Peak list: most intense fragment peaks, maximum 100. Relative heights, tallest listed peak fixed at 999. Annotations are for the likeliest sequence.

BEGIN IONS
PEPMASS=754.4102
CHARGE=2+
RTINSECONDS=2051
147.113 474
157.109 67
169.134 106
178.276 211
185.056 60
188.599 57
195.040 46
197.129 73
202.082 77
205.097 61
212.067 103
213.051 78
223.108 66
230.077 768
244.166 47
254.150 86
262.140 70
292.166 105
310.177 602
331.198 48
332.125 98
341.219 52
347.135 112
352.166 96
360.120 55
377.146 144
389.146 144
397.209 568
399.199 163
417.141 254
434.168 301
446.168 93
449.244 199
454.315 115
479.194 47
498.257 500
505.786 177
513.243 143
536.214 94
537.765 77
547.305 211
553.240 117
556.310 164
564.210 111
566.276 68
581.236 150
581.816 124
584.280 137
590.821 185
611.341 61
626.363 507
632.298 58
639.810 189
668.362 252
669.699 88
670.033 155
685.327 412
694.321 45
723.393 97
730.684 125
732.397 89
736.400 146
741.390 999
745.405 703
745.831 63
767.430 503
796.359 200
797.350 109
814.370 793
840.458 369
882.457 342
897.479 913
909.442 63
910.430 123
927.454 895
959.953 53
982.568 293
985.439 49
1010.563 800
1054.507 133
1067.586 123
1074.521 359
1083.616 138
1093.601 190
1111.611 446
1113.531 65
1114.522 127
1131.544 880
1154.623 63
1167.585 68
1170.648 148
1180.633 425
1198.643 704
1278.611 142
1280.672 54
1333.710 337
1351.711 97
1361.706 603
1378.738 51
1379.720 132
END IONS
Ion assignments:
y1	147.113
y2	310.177
y3	397.209
y4	498.257
y5	611.341
y6	668.362
y7	767.430
y8	882.457
y10	1054.507
y11	1167.585
y12	1280.672
y13	1351.711
b4	454.315
b6	626.363
b7	741.390
b8	840.458
b9	897.479
b9++	449.244
b10	1010.563
b10++	505.786
b11	1111.611
b11++	556.310
b12	1198.643
b13	1361.706
y2-H2O	292.166
y13-H2O	1333.710
b11-H2O	1093.601
b11-H2O++	547.305
b12-H2O	1180.633
b12-H2O++	590.821
a10	982.568
a11	1083.616
a12	1170.648
prec-H2O++	745.405
Proposed sequence: RALIGDDVGLTSYK, probability 0.99
Elemental formula: C66H110N18O22 | Calculated mass: 1506.8042 Da | Error: +1.1 ppm | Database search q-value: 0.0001 | Neutral mass: 1506.806 Da

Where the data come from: The study covers Homo sapiens and Mus musculus. Recorded for this sample: genotype: JMJD5 wild type. Protease for the digest: trypsin. The spectra come from Orbitrap Fusion Lumos, and fragmentation was by HCD.